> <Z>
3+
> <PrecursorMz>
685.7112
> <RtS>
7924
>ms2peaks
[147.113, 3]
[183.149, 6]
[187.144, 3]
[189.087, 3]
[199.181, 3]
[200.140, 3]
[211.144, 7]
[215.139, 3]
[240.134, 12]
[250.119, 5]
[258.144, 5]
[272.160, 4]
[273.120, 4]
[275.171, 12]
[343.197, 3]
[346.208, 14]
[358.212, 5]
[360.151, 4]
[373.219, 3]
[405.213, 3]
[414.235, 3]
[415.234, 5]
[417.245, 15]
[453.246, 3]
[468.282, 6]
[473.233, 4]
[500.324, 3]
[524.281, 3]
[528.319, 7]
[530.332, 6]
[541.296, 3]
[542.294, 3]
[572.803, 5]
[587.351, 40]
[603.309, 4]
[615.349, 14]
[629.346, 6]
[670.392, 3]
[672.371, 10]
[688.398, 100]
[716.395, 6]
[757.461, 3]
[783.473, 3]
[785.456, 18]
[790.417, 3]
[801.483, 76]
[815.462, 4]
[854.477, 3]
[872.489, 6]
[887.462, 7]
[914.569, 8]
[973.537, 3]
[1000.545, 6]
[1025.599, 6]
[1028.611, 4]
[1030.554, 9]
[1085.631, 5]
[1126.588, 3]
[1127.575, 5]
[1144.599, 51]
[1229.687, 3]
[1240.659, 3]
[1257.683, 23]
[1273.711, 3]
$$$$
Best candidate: NYPATIIQEPLVLTEPTR
Reliability: fairly high
Could also be: none found
Calculated monoisotopic mass: 2054.1048 Da
Bonds covered: 6 of 17
Protein match: Dimethylglycine dehydrogenase, mitochondrial (Dmgdh, Q63342)
Protein positions: 830-847
Neutral mass: 2054.112 Da
Peak annotations:
716.395 y6
1025.599 y9
250.119 a2
1127.575 b10
603.309 y5
815.462 y7
1240.659 b11
373.219 y3

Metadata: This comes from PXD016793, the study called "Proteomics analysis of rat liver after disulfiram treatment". The sample analysed here came from Rattus norvegicus. Experimental condition: strain: Sprague-Dawley; material: liver; treatment: none (standard diet alone); dose: 0 mg/kg body weight; medium: standard diet; time: 12 weeks. Digestion: trypsin. Data were collected with HCD fragmentation on Q Exactive.